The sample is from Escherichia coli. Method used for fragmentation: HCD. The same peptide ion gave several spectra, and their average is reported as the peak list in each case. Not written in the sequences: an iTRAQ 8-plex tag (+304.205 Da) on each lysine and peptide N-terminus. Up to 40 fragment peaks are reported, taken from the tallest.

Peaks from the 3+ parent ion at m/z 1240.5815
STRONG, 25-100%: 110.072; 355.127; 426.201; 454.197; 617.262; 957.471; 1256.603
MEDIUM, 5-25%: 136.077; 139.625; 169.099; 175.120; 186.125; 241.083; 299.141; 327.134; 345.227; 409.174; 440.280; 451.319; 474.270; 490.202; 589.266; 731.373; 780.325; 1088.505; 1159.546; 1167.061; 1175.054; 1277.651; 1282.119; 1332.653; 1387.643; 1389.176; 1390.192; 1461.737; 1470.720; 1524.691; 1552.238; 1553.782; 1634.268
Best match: Q[Gln->pyro-Glu]ENVYYYITTLNENYHMPAMPEGAEEGIR [probable]
Chemical formula: C158[13C]7H243N40[15N]O53S2
Intensity explained: 49%
Cleavages seen: 11 of 28
Protein match: Pyruvate dehydrogenase E1 component (aceE, P0AFG8)
Location: 683-711
Protein's organism: Escherichia coli
Labelled peaks: 175.12: y1; 345.23: y3; 474.27: y4; 731.37: y7; 957.47: y9; 1088.51: y10; 1159.55: y11; 1256.60: y12; 1387.64: y13; 1524.69: y14; 1461.74: b9; 1167.06: b16++; 426.20: internal VYY; 490.20: internal YYY; 589.27: internal VYYY; 110.07: imm. H; 136.08: imm. Y